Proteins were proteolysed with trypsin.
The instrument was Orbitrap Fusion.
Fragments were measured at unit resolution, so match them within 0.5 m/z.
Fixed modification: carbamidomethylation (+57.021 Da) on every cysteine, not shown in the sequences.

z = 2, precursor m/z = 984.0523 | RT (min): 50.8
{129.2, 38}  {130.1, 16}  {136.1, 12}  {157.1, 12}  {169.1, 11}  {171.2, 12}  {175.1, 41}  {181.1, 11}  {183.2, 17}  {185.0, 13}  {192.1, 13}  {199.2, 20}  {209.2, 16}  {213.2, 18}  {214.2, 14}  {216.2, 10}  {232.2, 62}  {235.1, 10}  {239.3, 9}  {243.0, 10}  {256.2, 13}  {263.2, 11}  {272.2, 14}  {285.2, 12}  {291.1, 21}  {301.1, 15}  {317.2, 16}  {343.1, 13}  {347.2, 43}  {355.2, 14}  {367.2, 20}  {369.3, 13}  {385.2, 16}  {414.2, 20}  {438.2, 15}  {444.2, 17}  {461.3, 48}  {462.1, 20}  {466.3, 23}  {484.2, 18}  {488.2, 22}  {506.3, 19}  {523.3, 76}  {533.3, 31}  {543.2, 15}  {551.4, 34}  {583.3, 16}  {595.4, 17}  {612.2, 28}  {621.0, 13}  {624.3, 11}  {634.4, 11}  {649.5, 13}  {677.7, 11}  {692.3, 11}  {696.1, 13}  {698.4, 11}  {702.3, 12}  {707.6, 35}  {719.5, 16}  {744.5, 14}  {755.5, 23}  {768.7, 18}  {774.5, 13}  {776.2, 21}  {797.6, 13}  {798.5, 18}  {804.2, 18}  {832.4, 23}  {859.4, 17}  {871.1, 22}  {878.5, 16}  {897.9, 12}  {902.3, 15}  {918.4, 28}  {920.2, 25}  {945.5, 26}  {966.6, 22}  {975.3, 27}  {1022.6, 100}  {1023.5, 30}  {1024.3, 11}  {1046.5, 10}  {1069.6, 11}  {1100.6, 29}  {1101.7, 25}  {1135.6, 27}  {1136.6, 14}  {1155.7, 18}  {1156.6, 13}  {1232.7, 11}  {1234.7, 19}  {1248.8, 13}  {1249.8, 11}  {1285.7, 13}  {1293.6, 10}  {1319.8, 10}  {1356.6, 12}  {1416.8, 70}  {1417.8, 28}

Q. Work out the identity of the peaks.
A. 175.1 is y1 +R | 1022.6 is y10 | 1135.6 is y11 +L | 1248.8 is y12 +L | 1319.8 is y13 +A | 1416.8 is y14 +P | 199.2 is b2 +VV | 414.2 is b4 +NT | 551.4 is b5 +H | 719.5 is b7 +PA | 832.4 is b8 +L | 945.5 is b9 +L | 157.1 is y1-18 | 256.2 is y2-18 | 181.1 is b2-18 | 533.3 is b5-18 | 702.3 is b7-17 | 171.2 is a2 | 285.2 is a3 | 523.3 is a5 | 975.3 is parent-18^2 | 1023.5 is y10 13C | 1136.6 is y11 13C | 1249.8 is y12 13C | 1417.8 is y14 13C

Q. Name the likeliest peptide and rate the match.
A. {"VVNTHPALLPAFPGAHAVR": "firm"}

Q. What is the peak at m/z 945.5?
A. The peak at m/z 945.5 comes from b9, that is, the first 9 residues (VVNTHPALL), charge 1+.